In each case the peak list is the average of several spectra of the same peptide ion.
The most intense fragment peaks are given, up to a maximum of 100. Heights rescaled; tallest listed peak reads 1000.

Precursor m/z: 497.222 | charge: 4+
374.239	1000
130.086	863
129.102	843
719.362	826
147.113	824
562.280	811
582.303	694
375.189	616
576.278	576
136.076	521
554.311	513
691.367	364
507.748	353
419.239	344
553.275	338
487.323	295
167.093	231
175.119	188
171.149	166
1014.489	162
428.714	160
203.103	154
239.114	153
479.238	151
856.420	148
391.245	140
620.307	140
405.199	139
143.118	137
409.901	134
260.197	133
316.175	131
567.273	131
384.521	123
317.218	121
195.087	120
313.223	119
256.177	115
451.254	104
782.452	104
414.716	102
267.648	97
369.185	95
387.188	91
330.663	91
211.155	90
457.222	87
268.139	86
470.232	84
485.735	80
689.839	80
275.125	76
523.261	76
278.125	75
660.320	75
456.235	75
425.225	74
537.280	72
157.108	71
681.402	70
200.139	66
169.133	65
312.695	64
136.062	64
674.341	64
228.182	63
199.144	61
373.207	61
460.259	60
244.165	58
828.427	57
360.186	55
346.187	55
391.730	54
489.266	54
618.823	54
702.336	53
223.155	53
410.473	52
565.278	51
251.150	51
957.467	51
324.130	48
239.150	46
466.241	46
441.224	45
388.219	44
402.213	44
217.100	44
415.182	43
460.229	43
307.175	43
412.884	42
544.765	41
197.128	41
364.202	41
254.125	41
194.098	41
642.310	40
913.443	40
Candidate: TDKVY[+79.9663]Y[+79.9663]HHTGHIGGIK [60%]; or T[+79.9663]DKVY[+79.9663]YHHTGHIGGIK [20%]; or T[+79.9663]DKVYY[+79.9663]HHTGHIGGIK [15%]
Protein match: Large ribosomal subunit protein uL13 (rplM, P0AA10)
Ion assignments (top candidate): 129.102 -> y1-H2O, 130.086 -> y1-NH3, 136.076 -> imm. Y, 147.113 -> y1, 244.165 -> y5(2+), 260.197 -> y2, 307.175 -> y9(3+), 312.695 -> y6(2+), 317.218 -> y3, 374.239 -> y4, 391.730 -> y8(2+), 451.254 -> y9-H2O(2+), 460.259 -> y9(2+), 487.323 -> y5, 681.402 -> y7, 782.452 -> y8

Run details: Species: Escherichia coli. Fragmentation type: HCD.